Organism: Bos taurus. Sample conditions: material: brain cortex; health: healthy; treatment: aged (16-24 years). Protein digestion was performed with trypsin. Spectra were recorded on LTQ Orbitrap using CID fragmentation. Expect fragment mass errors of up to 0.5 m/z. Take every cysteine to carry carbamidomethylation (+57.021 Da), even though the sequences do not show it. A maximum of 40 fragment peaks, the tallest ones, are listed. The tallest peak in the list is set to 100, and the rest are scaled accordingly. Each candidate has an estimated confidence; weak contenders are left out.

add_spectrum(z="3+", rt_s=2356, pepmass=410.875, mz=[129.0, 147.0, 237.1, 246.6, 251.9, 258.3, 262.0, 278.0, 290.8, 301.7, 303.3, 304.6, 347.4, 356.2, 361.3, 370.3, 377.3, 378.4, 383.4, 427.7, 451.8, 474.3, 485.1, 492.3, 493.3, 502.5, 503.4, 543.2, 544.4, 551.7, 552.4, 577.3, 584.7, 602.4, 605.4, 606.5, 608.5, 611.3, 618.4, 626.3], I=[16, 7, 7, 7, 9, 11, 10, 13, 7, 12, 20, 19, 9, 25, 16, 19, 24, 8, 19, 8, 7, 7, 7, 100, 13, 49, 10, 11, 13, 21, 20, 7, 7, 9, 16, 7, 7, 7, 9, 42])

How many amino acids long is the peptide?
The peptide has 13 residues.

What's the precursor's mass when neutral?
1229.603 Da, found by subtracting 1.00728 from the m/z and multiplying the difference by 3.

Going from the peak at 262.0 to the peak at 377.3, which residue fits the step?
Gap 115.3: aspartate (D), residue mass 115.0.

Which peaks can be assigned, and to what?
262.0: y2 | 377.3: y3 | 492.3: y4 | 246.6: y4^2 | 605.4: y5 | 303.3: y5^2 | 551.7: y12^2 | 278.0: b7^2 | 626.3: b8 | 370.3: b9^2 | 427.7: b10^2 | 474.3: y4-H2O | 361.3: b9-H2O^2 | 378.4: y3+i | 493.3: y4+i | 606.5: y5+i

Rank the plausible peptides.
1. KGPGAGSALDDSR | 99%

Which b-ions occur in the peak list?
b7, b8, b9 and b10.

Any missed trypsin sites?
The peptide has 1, after K1.

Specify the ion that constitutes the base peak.
Peak at m/z 492.3, assigned y4: the last 4 residues (DDSR), charge 1+.

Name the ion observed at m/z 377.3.
Assignment for m/z 377.3: y3, i.e. the last 3 residues (DSR), charge 1+.